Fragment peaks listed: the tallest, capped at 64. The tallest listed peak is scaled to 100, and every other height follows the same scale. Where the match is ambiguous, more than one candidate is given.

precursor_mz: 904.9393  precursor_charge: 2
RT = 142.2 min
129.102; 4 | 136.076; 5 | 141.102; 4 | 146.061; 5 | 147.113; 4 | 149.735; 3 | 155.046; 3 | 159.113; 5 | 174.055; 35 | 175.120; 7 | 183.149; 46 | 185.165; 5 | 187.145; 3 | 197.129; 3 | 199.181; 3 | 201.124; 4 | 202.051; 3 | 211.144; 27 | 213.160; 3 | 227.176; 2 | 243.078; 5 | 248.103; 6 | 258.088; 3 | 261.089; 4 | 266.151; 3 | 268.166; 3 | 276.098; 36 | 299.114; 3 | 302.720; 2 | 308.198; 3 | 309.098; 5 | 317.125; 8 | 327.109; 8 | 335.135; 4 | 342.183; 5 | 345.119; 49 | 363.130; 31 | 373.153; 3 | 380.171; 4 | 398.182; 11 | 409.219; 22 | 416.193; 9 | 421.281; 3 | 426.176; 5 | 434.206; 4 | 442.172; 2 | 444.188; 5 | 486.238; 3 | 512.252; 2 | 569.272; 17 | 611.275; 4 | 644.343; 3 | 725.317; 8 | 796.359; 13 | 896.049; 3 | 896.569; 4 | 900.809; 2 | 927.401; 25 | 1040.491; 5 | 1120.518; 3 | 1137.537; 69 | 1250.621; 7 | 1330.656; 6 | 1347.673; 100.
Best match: GW[Dioxidation]SVPLPIMANSDFSR
Conf.: 90%
Runners-up: none close
Modifications: dioxidation on W2
Molecular formula: C80H121N21O25S
Calculated monoisotopic mass: 1807.8563 Da
Precursor mass error: +4.3 ppm
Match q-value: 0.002
From protein: Large ribosomal subunit protein uL4 (rpl-4, O02056)
Precursor neutral mass: 1807.864 Da
Order taken from the database: G1-W2, S12-D13, F14-S15
Peaks accounted for:
129.102; 4 n/a | 136.076; 5 n/a | 141.102; 4 n/a | 146.061; 5 n/a | 147.113; 4 n/a | 149.735; 3 n/a | 155.046; 3 n/a | 159.113; 5 n/a | 174.055; 35 n/a | 175.120; 7 y1 | 183.149; 46 PL-28 internal | 185.165; 5 n/a | 187.145; 3 n/a | 197.129; 3 VP internal | 199.181; 3 n/a | 201.124; 4 n/a | 202.051; 3 n/a | 211.144; 27 PL internal | 213.160; 3 n/a | 227.176; 2 n/a | 243.078; 5 n/a | 248.103; 6 a2 | 258.088; 3 b2-18 | 261.089; 4 n/a | 266.151; 3 n/a | 268.166; 3 n/a | 276.098; 36 b2 | 299.114; 3 n/a | 302.720; 2 n/a | 308.198; 3 PLP internal | 309.098; 5 n/a | 317.125; 8 n/a | 327.109; 8 n/a | 335.135; 4 a3 | 342.183; 5 PIM internal | 345.119; 49 b3-18 | 363.130; 31 b3 | 373.153; 3 n/a | 380.171; 4 n/a | 398.182; 11 n/a | 409.219; 22 y3 | 416.193; 9 n/a | 421.281; 3 PLPI internal | 426.176; 5 n/a | 434.206; 4 n/a | 442.172; 2 n/a | 444.188; 5 b4-18 | 486.238; 3 n/a | 512.252; 2 n/a | 569.272; 17 y10^2 | 611.275; 4 y5 | 644.343; 3 n/a | 725.317; 8 y6 | 796.359; 13 y7 | 896.049; 3 n/a | 896.569; 4 n/a | 900.809; 2 n/a | 927.401; 25 y8 | 1040.491; 5 y9 | 1120.518; 3 y10-17 | 1137.537; 69 y10 | 1250.621; 7 y11 | 1330.656; 6 y12-17 | 1347.673; 100 y12.

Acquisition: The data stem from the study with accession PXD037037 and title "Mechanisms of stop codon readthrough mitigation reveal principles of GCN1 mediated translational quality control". Species in the dataset: Caenorhabditis elegans and Homo sapiens. Enzymatic digestion was performed using trypsin. Spectra were recorded on Q Exactive HF using HCD fragmentation.